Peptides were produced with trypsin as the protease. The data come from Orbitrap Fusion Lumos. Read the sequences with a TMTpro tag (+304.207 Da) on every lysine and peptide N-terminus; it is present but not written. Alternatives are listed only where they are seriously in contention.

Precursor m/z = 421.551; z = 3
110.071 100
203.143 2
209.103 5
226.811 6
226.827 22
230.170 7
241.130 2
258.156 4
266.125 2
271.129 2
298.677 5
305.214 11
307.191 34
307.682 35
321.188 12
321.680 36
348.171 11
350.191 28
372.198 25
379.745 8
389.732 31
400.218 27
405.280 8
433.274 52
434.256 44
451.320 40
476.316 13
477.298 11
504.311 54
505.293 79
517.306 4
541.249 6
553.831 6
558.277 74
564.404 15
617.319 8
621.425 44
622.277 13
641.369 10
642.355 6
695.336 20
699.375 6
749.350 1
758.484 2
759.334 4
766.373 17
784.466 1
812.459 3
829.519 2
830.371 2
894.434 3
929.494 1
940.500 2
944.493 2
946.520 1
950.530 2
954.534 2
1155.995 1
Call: QAHWNM(+15.99)R
Assignment confidence: 85%
Alternatives: anything else (15%)
Formula: C48[13C]7H84N16[15N]2O14S
Matched intensity: 46%
Residues the ladder does not order: W4-R7
Peak assignments:
ion	m/z
imm(H)	110.071
y2-64	258.156
intact tag	305.214
b3(2+)	321.188
y3-64	372.198
parent-64(3+)	400.218
a1	405.280
b1	433.274
a2	476.316
b2	504.311
y4-64	558.277
y4	622.277
b3	641.369
y5-64	695.336
y5	759.334
y6-64	766.373
y6	830.371